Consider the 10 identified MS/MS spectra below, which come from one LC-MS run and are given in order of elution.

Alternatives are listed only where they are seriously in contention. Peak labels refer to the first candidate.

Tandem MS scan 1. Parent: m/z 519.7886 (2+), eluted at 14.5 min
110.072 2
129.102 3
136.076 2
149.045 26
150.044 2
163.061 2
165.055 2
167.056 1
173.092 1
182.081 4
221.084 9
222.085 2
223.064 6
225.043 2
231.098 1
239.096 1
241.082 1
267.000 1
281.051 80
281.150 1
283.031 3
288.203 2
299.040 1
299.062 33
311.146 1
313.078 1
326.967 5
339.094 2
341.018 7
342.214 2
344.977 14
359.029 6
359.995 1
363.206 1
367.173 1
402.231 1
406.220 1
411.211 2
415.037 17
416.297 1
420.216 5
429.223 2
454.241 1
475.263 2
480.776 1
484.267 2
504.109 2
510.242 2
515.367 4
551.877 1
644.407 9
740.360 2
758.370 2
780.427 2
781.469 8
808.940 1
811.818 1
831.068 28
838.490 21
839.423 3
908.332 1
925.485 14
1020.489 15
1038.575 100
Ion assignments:
288.203 → y2 +RL
416.297 → y3 +K
515.367 → y4 +V
644.407 → y5 +E
781.469 → y6 +H
838.490 → y7 +G
484.267 → y8^2 +E
454.241 → b8^2
475.263 → y8-H2O^2
173.092 → a2
1038.575 → prec
110.072 → imm(H)
Call: AEGHEVKRL (fairly confident, 90%)
Molecular formula: C44H75N15O14; Monoisotopic mass: 1037.5618 Da; Protein match: Serine/threonine-protein phosphatase 4 regulatory subunit 2 (PPP4R2, Q9NY27); Taxon: Homo sapiens; Residues the ladder does not order: none

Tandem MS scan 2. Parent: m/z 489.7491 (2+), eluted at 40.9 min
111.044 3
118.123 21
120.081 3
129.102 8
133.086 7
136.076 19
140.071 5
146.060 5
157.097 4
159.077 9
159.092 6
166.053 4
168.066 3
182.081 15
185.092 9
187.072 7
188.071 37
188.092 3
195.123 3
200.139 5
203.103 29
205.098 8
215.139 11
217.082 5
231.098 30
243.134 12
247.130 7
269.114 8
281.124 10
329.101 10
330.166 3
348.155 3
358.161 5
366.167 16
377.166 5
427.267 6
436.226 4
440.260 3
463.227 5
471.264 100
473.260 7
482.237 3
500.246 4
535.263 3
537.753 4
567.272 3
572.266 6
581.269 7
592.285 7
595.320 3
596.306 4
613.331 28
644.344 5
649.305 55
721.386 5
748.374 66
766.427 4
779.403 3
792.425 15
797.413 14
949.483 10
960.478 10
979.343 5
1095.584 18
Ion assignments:
182.081 → y1 +Y
269.114 → y2 +S
366.167 → y3 +P
721.386 → y6 +KNL
792.425 → y7 +A
187.072 → b2 +GE
500.246 → b5 +AKN
613.331 → b6 +L
797.413 → b8 +PS
348.155 → y3-H2O
185.092 → b4-NH3^2
482.237 → b5-H2O
595.320 → b6-H2O
596.306 → b6-NH3
779.403 → b8-H2O
159.077 → a2
427.267 → int. AKNL
136.076 → imm(Y)
Call: GEAKNLPSY (confident, 99%)
Molecular formula: C43H67N11O15; Monoisotopic mass: 977.4818 Da; Protein match: Ras GTPase-activating protein 3 (RASA3, Q14644); Taxon: Homo sapiens; Residues the ladder does not order: G1-E2, K4-N5

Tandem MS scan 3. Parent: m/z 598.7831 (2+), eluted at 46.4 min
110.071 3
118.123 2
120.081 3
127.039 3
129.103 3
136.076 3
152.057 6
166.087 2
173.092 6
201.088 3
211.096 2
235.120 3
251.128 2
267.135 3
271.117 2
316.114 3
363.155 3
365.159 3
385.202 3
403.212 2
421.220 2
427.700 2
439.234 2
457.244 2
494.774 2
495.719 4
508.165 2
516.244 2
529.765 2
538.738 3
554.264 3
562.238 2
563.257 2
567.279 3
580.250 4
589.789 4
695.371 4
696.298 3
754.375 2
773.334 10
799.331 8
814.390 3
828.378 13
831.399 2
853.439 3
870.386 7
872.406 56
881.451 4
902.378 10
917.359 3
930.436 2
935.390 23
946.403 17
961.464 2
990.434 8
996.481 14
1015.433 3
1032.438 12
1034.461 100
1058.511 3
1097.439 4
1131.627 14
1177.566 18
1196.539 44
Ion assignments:
166.087 → y1 +F
267.135 → y2 +T
567.279 → y5 +KGD
695.371 → y6 +K
881.451 → y7 +W
996.481 → y8 +D
201.088 → b2 +AE
316.114 → b3 +D
930.436 → b8
516.244 → b9^2 +T
554.264 → y9-H2O^2
173.092 → a2
120.081 → imm(F)
Call: AEDWKKGDTF (fairly confident, 90%)
Molecular formula: C54H77N13O18; Monoisotopic mass: 1195.5510 Da; Protein match: Immunoglobulin heavy constant alpha 1 (IGHA1, P01876); Taxon: Homo sapiens; Residues the ladder does not order: A1-E2, K6-D8

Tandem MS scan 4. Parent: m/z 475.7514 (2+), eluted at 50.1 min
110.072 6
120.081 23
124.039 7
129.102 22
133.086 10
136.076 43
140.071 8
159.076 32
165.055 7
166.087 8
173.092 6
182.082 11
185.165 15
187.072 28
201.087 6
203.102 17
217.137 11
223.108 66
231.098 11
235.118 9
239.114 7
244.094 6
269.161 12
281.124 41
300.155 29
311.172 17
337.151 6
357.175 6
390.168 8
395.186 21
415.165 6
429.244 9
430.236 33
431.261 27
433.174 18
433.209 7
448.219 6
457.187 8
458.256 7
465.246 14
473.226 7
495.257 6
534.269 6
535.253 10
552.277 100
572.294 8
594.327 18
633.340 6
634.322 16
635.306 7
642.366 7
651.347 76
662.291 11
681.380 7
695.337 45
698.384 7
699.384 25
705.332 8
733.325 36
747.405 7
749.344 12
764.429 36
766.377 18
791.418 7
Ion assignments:
166.087 → y1 +F
223.108 → y2 +G
337.151 → y3 +N
465.246 → y4 +K
552.277 → y5 +S
651.347 → y6 +V
764.429 → y7 +L
187.072 → b2 +GE
300.155 → b3 +L
448.219 → y4-NH3
534.269 → y5-H2O
535.253 → y5-NH3
633.340 → y6-H2O
634.322 → y6-NH3
747.405 → y7-NH3
159.076 → a2
429.244 → int. VSKN
120.081 → imm(F)
Call: GELVSKNGF (confident, 99%)
Molecular formula: C42H67N11O14; Monoisotopic mass: 949.4869 Da; Protein match: UDP-N-acetylglucosamine transporter (SLC35A3, Q9Y2D2); Taxon: Homo sapiens; Residues the ladder does not order: G1-E2

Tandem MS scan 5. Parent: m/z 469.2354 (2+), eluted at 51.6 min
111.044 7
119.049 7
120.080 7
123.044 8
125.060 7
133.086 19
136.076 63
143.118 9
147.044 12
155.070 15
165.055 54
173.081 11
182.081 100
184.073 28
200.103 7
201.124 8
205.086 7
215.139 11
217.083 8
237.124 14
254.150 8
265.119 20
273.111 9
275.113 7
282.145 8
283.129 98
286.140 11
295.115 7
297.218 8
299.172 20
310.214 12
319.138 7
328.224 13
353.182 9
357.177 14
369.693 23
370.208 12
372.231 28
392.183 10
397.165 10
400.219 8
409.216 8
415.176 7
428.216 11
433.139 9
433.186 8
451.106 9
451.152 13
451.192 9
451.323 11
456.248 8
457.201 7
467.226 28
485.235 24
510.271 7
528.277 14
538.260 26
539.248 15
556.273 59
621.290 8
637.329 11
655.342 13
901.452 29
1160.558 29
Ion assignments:
182.081 → y1 +Y
283.129 → y2 +T
200.103 → b2 +QA
299.172 → b3 +V
370.208 → b4 +A
485.235 → b5 +D
556.273 → b6 +A
655.342 → b7 +V
265.119 → y2-H2O
621.290 → y6-H2O
282.145 → b3-NH3
353.182 → b4-NH3
467.226 → b5-H2O
538.260 → b6-H2O
539.248 → b6-NH3
637.329 → b7-H2O
528.277 → a6
201.124 → int. VT
286.140 → int. VAD
357.177 → int. AVAD
136.076 → imm(Y)
Call: QAVADAVTY (confident, 99%)
Molecular formula: C41H64N10O15; Monoisotopic mass: 936.4553 Da; Protein match: Proteasome subunit beta type-6 (PSMB6, P28072); Taxon: Homo sapiens; Residues the ladder does not order: Q1-A2

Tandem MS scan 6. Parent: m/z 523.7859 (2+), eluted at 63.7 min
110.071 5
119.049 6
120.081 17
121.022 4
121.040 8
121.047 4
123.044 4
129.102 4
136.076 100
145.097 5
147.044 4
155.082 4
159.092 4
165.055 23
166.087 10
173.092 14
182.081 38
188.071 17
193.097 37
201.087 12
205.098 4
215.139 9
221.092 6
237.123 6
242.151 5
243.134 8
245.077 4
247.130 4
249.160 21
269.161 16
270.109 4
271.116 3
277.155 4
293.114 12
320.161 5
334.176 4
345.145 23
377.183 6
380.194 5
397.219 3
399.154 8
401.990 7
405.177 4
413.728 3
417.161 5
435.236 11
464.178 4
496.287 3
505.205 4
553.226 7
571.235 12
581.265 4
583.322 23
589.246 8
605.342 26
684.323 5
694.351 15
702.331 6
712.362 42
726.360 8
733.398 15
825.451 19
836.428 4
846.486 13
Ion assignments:
182.081 → y1 +Y
435.236 → y3 +PR
605.342 → y5 +GI
733.398 → y6 +Q
846.486 → y7 +L
201.087 → b2 +AE
173.092 → a2
136.076 → imm(Y)
Call: AELQGIPRY (confident, 99%)
Molecular formula: C47H75N13O14; Monoisotopic mass: 1045.5556 Da; Protein match: Forkhead box protein F1 (FOXF1, Q12946); Taxon: Homo sapiens; Residues the ladder does not order: A1-E2, G5-I6, P7-R8
Likely co-fragmented peptide: GYIESVQHI, charge 2, m/z 523.27; its peaks: b2 221.092, y2 269.161, b3 334.176, y3 397.219, y4 496.287, y5 583.322, y6 712.362, y7 825.451

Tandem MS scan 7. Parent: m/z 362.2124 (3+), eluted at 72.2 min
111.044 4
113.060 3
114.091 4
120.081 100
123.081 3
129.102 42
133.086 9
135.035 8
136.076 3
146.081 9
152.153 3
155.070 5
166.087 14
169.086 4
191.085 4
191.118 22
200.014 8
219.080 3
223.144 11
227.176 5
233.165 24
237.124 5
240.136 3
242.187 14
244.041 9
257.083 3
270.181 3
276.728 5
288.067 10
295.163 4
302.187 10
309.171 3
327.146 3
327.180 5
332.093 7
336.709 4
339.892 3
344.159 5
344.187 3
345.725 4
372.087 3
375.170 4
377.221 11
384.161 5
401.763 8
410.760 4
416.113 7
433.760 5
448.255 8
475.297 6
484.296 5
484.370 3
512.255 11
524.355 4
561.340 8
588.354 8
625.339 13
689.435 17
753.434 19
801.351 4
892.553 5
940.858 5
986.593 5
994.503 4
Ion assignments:
166.087 → y1 +F
237.124 → y2 +A
384.161 → y3 +M[Oxidation]
512.255 → y4 +K
625.339 → y5 +I
753.434 → y6 +K
377.221 → y6^2
433.760 → y7^2 +I
448.255 → y4-CH4SO
561.340 → y5-CH4SO
689.435 → y6-CH4SO
401.763 → y7-CH4SO^2
191.118 → a2
120.081 → imm(F)
Call: AFIKIKM[Oxidation]AF (confident, 99%)
Molecular formula: C53H85N11O11S; Monoisotopic mass: 1083.6151 Da; Protein match: Double-strand-break repair protein rad21 homolog (RAD21, O60216); Taxon: Homo sapiens; Residues the ladder does not order: A1-F2

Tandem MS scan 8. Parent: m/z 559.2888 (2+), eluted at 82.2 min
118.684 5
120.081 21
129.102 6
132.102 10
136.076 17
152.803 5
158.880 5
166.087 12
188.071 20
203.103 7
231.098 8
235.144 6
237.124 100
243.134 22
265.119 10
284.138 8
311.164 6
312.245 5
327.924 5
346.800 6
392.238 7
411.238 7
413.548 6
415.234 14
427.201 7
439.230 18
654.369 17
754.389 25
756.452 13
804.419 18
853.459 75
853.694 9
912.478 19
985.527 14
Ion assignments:
132.102 → y1 +L
415.234 → y3 +PW
754.389 → y6 +TTH
853.459 → y7 +V
265.119 → b2 +TY
237.124 → a2
203.103 → int. TT
284.138 → int. PW
439.230 → int. VTTH
136.076 → imm(Y)
Call: TYVTTHPWL (fairly confident, 95%)
Molecular formula: C54H76N12O14; Monoisotopic mass: 1116.5604 Da; Protein match: GPI alpha-1,6-mannosyltransferase 2 (PIGV, Q9NUD9); Taxon: Homo sapiens; Residues the ladder does not order: T1-Y2, T4-H6, P7-W8

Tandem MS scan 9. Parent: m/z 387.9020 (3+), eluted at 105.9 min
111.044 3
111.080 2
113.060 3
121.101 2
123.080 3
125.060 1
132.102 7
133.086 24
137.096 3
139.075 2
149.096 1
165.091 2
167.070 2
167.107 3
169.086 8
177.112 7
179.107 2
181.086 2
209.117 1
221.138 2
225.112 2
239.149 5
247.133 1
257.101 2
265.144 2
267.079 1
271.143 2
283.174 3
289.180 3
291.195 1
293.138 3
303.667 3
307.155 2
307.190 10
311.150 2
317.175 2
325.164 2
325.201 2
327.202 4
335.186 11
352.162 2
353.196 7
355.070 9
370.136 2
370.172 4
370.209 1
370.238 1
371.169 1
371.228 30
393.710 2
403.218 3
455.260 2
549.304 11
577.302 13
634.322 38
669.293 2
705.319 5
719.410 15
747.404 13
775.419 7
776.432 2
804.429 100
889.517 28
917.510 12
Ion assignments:
132.102 → y1 +L
577.302 → b4
634.322 → b5 +G
747.404 → b6 +L
804.429 → b7 +G
917.510 → b8 +L
393.710 → b7-H2O^2
549.304 → a4
719.410 → a6
776.432 → a7
889.517 → a8
Call: RWPHGLGLLL (confident, 99%)
Molecular formula: C56H88N16O11; Monoisotopic mass: 1160.6818 Da; Protein match: Sortilin (SORT1, Q99523); Taxon: Homo sapiens; Residues the ladder does not order: R1-H4

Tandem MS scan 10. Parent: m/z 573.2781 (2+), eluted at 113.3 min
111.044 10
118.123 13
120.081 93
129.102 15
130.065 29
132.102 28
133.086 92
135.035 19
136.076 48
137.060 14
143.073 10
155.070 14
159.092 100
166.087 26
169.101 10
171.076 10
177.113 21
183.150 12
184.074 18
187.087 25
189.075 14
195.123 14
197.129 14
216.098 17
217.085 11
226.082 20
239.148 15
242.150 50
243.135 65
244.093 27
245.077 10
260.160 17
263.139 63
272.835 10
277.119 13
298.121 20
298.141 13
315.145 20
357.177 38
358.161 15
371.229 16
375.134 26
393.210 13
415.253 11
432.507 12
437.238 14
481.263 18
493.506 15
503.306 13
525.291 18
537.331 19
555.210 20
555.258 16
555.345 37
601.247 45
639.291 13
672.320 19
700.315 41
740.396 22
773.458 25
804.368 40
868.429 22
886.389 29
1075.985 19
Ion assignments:
132.102 → y1 +L
260.160 → y2 +Q
244.093 → b2 +NE
357.177 → b3 +I
601.247 → b5 +ED
700.315 → b6 +V
886.389 → b7 +W
242.150 → y2-H2O
243.135 → y2-NH3
226.082 → b2-H2O
216.098 → a2
672.320 → a6
358.161 → int. IED
159.092 → imm(W)
Call: NEIEDVWQL (confident, 99%)
Molecular formula: C51H76N12O18; Monoisotopic mass: 1144.5401 Da; Protein match: NFX1-type zinc finger-containing protein 1 (ZNFX1, Q9P2E3); Taxon: Homo sapiens; Residues the ladder does not order: N1-E2, E4-D5

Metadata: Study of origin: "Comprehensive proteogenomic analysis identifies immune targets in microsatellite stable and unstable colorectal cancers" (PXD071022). The biological material was derived from Homo sapiens. Sample conditions: material: primary tumor tissue (sigmoid colon); clinical group: colon adenocarcinoma; extract: HLA class I peptides (W6/32 immunoprecipitation). The peptides were analyzed without enzymatic digestion. Spectra were acquired on Orbitrap Ascend.